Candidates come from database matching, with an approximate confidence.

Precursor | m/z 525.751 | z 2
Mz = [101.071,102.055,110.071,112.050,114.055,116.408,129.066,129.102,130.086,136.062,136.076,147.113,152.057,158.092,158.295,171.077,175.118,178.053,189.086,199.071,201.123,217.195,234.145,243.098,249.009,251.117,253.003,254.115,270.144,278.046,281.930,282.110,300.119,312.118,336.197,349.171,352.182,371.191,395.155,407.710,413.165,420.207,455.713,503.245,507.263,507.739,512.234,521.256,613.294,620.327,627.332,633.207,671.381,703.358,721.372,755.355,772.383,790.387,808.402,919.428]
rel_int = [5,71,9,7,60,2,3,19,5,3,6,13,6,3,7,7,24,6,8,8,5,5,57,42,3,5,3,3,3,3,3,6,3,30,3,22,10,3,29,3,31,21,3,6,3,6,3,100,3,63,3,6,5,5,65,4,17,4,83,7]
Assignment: [+42.0106]-AESTVTADSK
Confidence: 0.99
Other possibilities: none found
Mods: acetylation on the N-terminus
Molecular formula: C42H71N11O20
Theoretical neutral mass: 1049.4877 Da
Bonds covered: 9 of 9
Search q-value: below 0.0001
Species: Escherichia coli
Neutral mass: 1049.487 Da
Residues whose order the peaks leave open: none
Peak assignments: imm E 102.055 | b1 114.055 | y1-H2O 129.102 | y1-NH3 130.086 | y1 147.113 | internal-ST-H2O 171.077 | internal-ST 189.086 | internal-TV 201.123 | y2 234.145 | b2 243.098 | b3-H2O 312.118 | y3 349.171 | y7-H2O++ 352.182 | b4-H2O 413.165 | y4 420.207 | y5-H2O 503.245 | b5-H2O 512.234 | y5 521.256 | y6 620.327 | y7-H2O 703.358 | y7 721.372 | y8-H2O 790.387 | y8 808.402 | y9-H2O 919.428

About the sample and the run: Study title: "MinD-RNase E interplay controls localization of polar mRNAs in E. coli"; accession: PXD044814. This sample is of Escherichia coli origin. Enzymatic digestion was performed using trypsin. Instrument | Q Exactive Plus. Charge deconvolution was applied to those fragments whose charge was readable.